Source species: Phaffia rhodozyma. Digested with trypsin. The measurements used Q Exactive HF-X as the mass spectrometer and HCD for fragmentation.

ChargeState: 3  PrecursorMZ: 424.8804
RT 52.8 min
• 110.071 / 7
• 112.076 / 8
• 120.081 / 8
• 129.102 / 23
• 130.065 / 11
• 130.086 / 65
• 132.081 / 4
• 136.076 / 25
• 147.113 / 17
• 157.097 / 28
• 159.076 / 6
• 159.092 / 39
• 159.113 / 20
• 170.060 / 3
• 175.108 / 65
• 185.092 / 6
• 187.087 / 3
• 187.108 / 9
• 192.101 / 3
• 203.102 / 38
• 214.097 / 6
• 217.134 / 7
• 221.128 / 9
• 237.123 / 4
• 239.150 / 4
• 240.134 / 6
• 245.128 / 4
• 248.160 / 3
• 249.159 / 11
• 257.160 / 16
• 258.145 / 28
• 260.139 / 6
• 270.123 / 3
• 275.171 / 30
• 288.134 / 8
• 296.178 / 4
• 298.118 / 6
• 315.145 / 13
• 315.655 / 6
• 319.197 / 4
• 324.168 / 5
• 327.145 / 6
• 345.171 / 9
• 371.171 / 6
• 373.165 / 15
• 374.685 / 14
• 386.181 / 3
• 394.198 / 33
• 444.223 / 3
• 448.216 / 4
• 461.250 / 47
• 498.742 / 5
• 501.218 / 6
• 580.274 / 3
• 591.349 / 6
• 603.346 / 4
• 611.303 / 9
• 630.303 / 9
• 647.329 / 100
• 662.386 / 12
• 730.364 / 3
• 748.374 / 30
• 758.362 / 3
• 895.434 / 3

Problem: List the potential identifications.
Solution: LYTFHYEATK (prob. 0.99)

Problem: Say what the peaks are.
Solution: 110.07 Imm-H; 120.08 Imm-F; 129.10 y1-H2O; 130.09 y1-NH3; 136.08 Imm-Y; 147.11 y1; 248.16 y2; 249.16 a2; 319.20 y3; 374.69 y6^2; 386.18 int TFH; 448.22 y7^2; 498.74 y8^2; 580.27 y9^2; 611.30 y5; 895.43 y7

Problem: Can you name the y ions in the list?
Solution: y1, y2, y3, y5, y6, y7, y8 and y9.